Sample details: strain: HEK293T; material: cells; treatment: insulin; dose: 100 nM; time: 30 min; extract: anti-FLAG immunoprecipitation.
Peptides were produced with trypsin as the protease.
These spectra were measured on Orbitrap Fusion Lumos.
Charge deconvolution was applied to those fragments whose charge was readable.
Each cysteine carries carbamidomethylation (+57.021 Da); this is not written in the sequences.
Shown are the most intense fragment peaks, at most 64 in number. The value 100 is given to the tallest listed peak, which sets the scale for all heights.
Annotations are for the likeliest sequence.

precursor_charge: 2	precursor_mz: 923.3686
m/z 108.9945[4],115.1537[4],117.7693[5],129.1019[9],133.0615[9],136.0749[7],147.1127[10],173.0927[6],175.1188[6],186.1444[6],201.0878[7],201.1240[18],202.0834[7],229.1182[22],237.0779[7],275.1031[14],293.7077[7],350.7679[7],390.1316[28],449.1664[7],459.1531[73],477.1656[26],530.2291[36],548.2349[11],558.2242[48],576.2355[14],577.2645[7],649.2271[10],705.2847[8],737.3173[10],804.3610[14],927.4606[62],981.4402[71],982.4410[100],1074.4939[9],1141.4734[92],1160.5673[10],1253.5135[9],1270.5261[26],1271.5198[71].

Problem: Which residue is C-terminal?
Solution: Lysine [K].

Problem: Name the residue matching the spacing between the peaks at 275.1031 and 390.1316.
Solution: Observed 115.0285, residue mass 115.0269, matched to aspartate (D).

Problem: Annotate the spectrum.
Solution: [(1141.4734, "y9"), (459.1531, "b4-H2O"), (981.4402, "y8"), (558.2242, "b5-H2O"), (390.1316, "b3"), (1270.5261, "y10"), (477.1656, "b4"), (229.1182, "int(VE)"), (201.1240, "int(VE-CO)"), (576.2355, "b5"), (275.1031, "b2"), (548.2349, "a5"), (737.3173, "y6"), (147.1127, "y1"), (129.1019, "y1-H2O"), (705.2847, "b6"), (449.1664, "a4"), (136.0749, "imm. Y")]

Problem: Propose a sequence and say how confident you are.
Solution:
1. (pyro)-QYDSVECPFCDEVSK [99%]